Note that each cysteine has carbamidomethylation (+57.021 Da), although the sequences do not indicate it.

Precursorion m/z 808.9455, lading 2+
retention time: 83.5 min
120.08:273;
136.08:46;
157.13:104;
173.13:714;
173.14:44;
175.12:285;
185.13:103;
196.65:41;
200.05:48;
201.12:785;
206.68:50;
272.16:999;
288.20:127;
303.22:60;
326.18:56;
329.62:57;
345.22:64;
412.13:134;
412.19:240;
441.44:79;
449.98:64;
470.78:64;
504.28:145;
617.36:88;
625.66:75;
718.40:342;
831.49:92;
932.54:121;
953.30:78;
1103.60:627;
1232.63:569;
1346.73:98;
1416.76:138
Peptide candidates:
* TVAIEGNTLTLSEIR (0.99)
Monoisotopic mass: 1615.8781 Da
Mass error: -1.0 ppm
Intensity explained: 77%
Protein match: Protein adenylyltransferase FICD (FICD, Q9BVA6)
Organism: Homo sapiens
Precursor neutral mass: 1615.876 Da
Stretches of unproven order: T1-V2, G6-N7, S12-E13
Interpreted peaks:
internal AI-CO 157.13
a2+ 173.13
y1+ 175.12
internal AI 185.13
b2+ 201.12
b3+ 272.16
y2+ 288.20
y4+ 504.28
y5+ 617.36
y6+ 718.40
y7+ 831.49
y8+ 932.54
y10+ 1103.60
y11+ 1232.63
y13+ 1416.76

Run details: Species of origin: Homo sapiens. Recorded for this sample: method: LC-MS/MS Q Exactive. MS2 fragmentation method: HCD.